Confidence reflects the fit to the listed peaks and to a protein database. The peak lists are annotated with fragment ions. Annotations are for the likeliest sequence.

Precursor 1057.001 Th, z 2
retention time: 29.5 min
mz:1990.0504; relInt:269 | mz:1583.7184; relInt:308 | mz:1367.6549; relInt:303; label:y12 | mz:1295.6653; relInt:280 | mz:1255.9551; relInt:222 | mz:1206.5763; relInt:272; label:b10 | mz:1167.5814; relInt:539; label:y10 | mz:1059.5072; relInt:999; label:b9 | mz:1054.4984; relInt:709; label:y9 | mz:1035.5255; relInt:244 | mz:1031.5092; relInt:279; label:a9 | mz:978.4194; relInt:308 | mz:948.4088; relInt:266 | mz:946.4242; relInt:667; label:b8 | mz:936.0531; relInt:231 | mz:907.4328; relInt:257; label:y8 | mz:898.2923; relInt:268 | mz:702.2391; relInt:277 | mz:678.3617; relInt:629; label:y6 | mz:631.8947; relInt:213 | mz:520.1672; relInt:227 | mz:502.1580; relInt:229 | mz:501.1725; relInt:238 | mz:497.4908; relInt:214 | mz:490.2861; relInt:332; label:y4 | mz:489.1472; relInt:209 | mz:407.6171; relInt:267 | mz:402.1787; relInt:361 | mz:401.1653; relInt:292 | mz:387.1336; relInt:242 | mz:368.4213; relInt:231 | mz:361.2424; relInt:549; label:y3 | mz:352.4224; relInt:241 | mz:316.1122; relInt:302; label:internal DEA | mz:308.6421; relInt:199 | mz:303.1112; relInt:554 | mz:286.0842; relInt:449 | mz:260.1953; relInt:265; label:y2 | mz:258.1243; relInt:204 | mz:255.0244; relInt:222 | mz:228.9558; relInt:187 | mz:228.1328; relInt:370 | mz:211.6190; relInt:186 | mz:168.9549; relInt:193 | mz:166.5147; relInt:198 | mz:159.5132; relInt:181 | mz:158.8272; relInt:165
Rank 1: [+43.0058]-KVQMTDEAIFNDTSETIK
Posterior probability: 60%

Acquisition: Organism(s): Flavobacterium johnsoniae UW101. Digestion of the proteins employed trypsin. MS instrument: Orbitrap Fusion Lumos.